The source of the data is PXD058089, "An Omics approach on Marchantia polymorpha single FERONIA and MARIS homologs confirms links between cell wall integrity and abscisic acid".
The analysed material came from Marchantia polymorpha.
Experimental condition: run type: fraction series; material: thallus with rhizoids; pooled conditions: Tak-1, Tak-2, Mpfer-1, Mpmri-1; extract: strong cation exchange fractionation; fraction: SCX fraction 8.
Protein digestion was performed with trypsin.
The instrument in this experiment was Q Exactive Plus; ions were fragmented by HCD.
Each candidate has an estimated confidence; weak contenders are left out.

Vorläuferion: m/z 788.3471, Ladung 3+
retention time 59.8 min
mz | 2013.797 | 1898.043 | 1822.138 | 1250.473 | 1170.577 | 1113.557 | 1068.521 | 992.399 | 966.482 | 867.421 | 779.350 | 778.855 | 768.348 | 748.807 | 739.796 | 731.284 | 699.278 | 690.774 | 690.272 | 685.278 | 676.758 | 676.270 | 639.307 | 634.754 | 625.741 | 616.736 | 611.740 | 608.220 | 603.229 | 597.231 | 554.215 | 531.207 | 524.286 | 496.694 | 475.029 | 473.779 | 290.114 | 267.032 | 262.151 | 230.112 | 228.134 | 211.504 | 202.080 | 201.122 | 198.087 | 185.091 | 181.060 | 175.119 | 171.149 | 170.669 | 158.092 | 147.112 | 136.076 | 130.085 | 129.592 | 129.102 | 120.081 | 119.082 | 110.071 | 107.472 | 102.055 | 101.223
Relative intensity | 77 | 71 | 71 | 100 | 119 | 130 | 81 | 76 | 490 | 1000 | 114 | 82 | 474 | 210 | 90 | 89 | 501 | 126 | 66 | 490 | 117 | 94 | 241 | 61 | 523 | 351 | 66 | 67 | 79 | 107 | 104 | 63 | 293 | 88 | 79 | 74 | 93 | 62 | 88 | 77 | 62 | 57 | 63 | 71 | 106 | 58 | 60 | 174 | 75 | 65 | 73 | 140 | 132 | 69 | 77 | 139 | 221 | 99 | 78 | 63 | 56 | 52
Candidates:
- TQDGHHNSDNSGFVVEDYVSR, probability 0.99
Precursor error: -0.7 ppm
Share of listed intensity explained: 66%
Backbone bonds with an ion: 12 of 20
Precursor neutral mass: 2362.019 Da
Residues the ladder does not order: T1-Q2, D3-H6, N7-D9, N10-S11, Y18-V19
Interpreted peaks: 102.055 imm E; 110.071 imm H; 120.081 imm F; 136.076 imm Y; 158.092 y1-NH3; 175.119 y1; 202.080 internal NS; 230.112 b2; 262.151 y2; 496.694 b9^2; 524.286 y4; 597.231 b11^2; 616.736 b12-H2O^2; 625.741 b12^2; 639.307 y5; 676.270 b6; 690.272 b13-H2O^2; 699.278 b13^2; 739.796 b14-H2O^2; 748.807 b14^2; 768.348 y6; 778.855 y14-NH3^2; 779.350 y14-NH3^2 isotope; 867.421 y7; 966.482 y8; 1113.557 y9; 1170.577 y10; 1250.473 b12